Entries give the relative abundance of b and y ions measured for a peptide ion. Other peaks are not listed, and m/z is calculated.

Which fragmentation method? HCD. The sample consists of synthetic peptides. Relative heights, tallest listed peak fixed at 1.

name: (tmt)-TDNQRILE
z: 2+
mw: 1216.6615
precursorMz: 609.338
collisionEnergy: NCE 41
mass: [148.060, 261.145, 331.218, 422.727, 446.245, 479.269, 530.330, 535.811, 560.288, 658.388, 688.346, 772.431, 887.458]
height: [0.100, 0.140, 0.210, 0.800, 0.750, 0.170, 0.070, 0.150, 0.480, 0.150, 0.330, 1.000, 0.240]
ion: ["y(1)", "y(2)", "b(1)", "b(5)^2", "b(2)", "b(6)^2", "y(4)", "b(7)^2", "b(3)", "y(5)", "b(4)", "y(6)", "y(7)"]

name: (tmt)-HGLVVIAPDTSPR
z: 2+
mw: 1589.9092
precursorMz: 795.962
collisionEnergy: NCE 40
mass: [175.119, 272.172, 359.204, 367.229, 424.251, 424.781, 460.251, 537.335, 575.278, 636.403, 672.331, 735.471, 743.368, 848.556, 856.452, 919.593, 955.521, 1054.589, 1131.672, 1167.673, 1224.695]
height: [0.230, 0.210, 0.090, 0.280, 0.320, 0.020, 1.000, 0.520, 0.010, 0.500, 0.120, 0.350, 0.100, 0.150, 0.090, 0.080, 0.100, 0.080, 0.010, 0.030, 0.140]
ion: ["y(1)", "y(2)", "y(3)", "b(1)", "b(2)", "b(6)^2", "y(4)", "b(3)", "y(5)", "b(4)", "y(6)", "b(5)", "y(7)", "b(6)", "y(8)", "b(7)", "y(9)", "y(10)", "b(9)", "y(11)", "y(12)"]

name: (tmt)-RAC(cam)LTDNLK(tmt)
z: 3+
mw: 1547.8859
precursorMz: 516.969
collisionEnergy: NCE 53
mass: [193.639, 229.158, 309.173, 365.715, 376.276, 386.271, 416.239, 457.308, 473.753, 489.360, 530.774, 603.403, 617.339, 718.430, 730.423, 819.477, 831.471, 946.498, 1060.541]
height: [0.350, 0.090, 0.220, 0.040, 1.000, 0.200, 0.060, 0.560, 0.380, 0.190, 0.030, 0.080, 0.070, 0.030, 0.020, 0.010, 0.020, 0.130, 0.030]
ion: ["b(1)^2", "b(2)^2", "b(3)^2", "b(4)^2", "y(1)", "b(1)", "b(5)^2", "b(2)", "b(6)^2", "y(2)", "b(7)^2", "y(3)", "b(3)", "y(4)", "b(4)", "y(5)", "b(5)", "b(6)", "b(7)"]

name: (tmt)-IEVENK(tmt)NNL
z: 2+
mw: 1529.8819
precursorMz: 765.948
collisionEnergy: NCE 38
mass: [246.145, 343.254, 360.188, 472.297, 571.365, 586.358, 643.379, 700.408, 717.446, 814.451, 831.489, 960.531, 1059.600, 1188.642]
height: [0.020, 0.830, 0.010, 1.000, 0.340, 0.260, 0.300, 0.850, 0.220, 0.210, 0.350, 0.200, 0.200, 0.300]
ion: ["y(2)", "b(1)", "y(3)", "b(2)", "b(3)", "b(6)^2", "b(7)^2", "b(4)", "y(4)", "b(5)", "y(5)", "y(6)", "y(7)", "y(8)"]

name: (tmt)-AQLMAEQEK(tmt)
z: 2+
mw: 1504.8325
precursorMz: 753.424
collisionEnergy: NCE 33
mass: [301.207, 376.276, 429.266, 505.318, 542.350, 633.377, 673.390, 762.419, 833.457, 873.470, 964.497, 1001.529, 1077.581, 1130.571, 1205.640]
height: [0.660, 0.840, 1.000, 0.270, 0.720, 0.560, 0.600, 0.350, 0.670, 0.600, 0.750, 0.350, 0.460, 0.390, 0.490]
ion: ["b(1)", "y(1)", "b(2)", "y(2)", "b(3)", "y(3)", "b(4)", "y(4)", "y(5)", "b(6)", "y(6)", "b(7)", "y(7)", "b(8)", "y(8)"]

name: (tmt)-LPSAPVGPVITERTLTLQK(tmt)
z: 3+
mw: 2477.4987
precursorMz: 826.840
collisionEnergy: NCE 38
mass: [343.254, 376.276, 440.307, 504.334, 527.339, 544.853, 598.376, 609.374, 617.418, 659.898, 695.429, 718.466, 773.961, 794.497, 814.501, 831.550, 843.012, 851.519, 892.546, 932.598, 941.072, 976.591, 1020.107, 1047.640, 1052.122, 1068.633, 1160.724, 1627.994, 1685.016]
height: [1.000, 0.230, 0.020, 0.100, 0.070, 0.080, 0.180, 0.010, 0.060, 0.020, 0.010, 0.060, 0.020, 0.070, 0.070, 0.030, 0.130, 0.070, 0.030, 0.080, 0.290, 0.070, 0.070, 0.040, 0.030, 0.770, 0.060, 0.010, 0.020]
ion: ["b(1)", "y(1)", "b(2)", "y(2)", "b(3)", "y(7)^2", "b(4)", "y(8)^2", "y(3)", "y(9)^2", "b(5)", "y(4)", "b(13)^2", "b(6)", "y(12)^2", "y(5)", "y(13)^2", "b(7)", "y(14)^2", "y(6)", "y(15)^2", "y(16)^2", "y(17)^2", "b(9)", "b(18)^2", "y(18)^2", "b(10)", "y(12)", "y(13)"]

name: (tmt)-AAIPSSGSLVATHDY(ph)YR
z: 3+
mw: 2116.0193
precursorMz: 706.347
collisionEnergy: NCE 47
mass: [175.119, 301.207, 338.182, 372.244, 417.153, 467.676, 485.328, 581.212, 669.413, 696.239, 756.445, 813.467, 833.298, 900.499, 934.345, 1005.383, 1013.583, 1104.451]
height: [0.150, 0.200, 0.040, 0.770, 0.080, 0.010, 1.000, 0.150, 0.070, 0.140, 0.030, 0.060, 0.050, 0.070, 0.040, 0.040, 0.010, 0.010]
ion: ["y(1)", "b(1)", "y(2)", "b(2)", "y(5)^2", "y(6)^2", "b(3)", "y(3)", "b(5)", "y(4)", "b(6)", "b(7)", "y(5)", "b(8)", "y(6)", "y(7)", "b(9)", "y(8)"]

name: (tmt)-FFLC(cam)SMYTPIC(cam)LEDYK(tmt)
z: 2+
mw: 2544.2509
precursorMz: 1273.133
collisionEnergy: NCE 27
mass: [376.276, 377.239, 524.307, 539.339, 637.391, 654.366, 783.409, 797.422, 884.454, 896.493, 1015.494, 1056.523, 1178.558, 1266.660, 1279.605, 1367.708, 1489.742, 1530.771, 1649.773, 1748.844]
height: [0.260, 0.220, 0.230, 1.000, 0.360, 0.240, 0.140, 0.270, 0.170, 0.070, 0.290, 0.200, 0.430, 0.850, 0.690, 0.260, 0.060, 0.130, 0.040, 0.050]
ion: ["y(1)", "b(1)", "b(2)", "y(2)", "b(3)", "y(3)", "y(4)", "b(4)", "b(5)", "y(5)", "b(6)", "y(6)", "b(7)", "y(8)", "b(8)", "y(9)", "b(10)", "y(10)", "b(11)", "y(12)"]

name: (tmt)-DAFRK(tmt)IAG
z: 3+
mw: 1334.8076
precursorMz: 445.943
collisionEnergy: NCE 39
mass: [147.076, 345.197, 360.206, 387.263, 416.234, 496.316, 538.834, 563.303, 617.418, 719.404]
height: [0.102, 0.557, 0.170, 0.034, 0.557, 1.000, 0.034, 0.239, 0.182, 0.136]
ion: ["y(2)", "b(1)", "b(4)^2", "y(5)^2", "b(2)", "y(7)^2", "b(5)^2", "b(3)", "y(4)", "b(4)"]

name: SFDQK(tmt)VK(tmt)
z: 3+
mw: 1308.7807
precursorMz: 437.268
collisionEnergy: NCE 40
mass: [235.108, 350.135, 376.276, 416.805, 475.344, 480.834, 538.347]
height: [0.210, 0.050, 1.000, 0.330, 0.680, 0.320, 0.420]
ion: ["b(2)", "b(3)", "y(1)", "y(3)^2", "y(2)", "y(4)^2", "y(5)^2"]

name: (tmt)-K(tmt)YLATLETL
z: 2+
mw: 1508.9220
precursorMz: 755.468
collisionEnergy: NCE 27
mass: [132.102, 233.150, 362.192, 467.810, 518.334, 574.876, 587.428, 639.397, 689.921, 750.491, 863.576, 934.613, 1035.660, 1148.744, 1277.787]
height: [0.020, 0.090, 0.020, 0.080, 0.150, 0.310, 0.020, 1.000, 0.780, 0.010, 0.020, 0.030, 0.030, 0.030, 0.040]
ion: ["y(1)", "y(2)", "y(3)", "b(4)^2", "b(5)^2", "b(6)^2", "b(1)", "b(7)^2", "b(8)^2", "b(2)", "b(3)", "b(4)", "b(5)", "b(6)", "b(7)"]

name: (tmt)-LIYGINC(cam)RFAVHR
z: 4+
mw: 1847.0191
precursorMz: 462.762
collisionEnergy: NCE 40
mass: [156.593, 175.119, 312.178, 343.254, 393.230, 411.246, 456.338, 473.245, 482.283, 530.267, 586.809, 610.345, 615.320, 619.402, 629.352, 676.423, 696.851]
height: [0.010, 0.560, 0.120, 1.000, 0.020, 0.070, 0.790, 0.040, 0.080, 0.240, 0.040, 0.020, 0.190, 0.140, 0.120, 0.230, 0.040]
ion: ["y(2)^2", "y(1)", "y(2)", "b(1)", "y(6)^2", "y(3)", "b(2)", "y(7)^2", "y(4)", "y(8)^2", "y(9)^2", "b(8)^2", "y(10)^2", "b(3)", "y(5)", "b(4)", "y(11)^2"]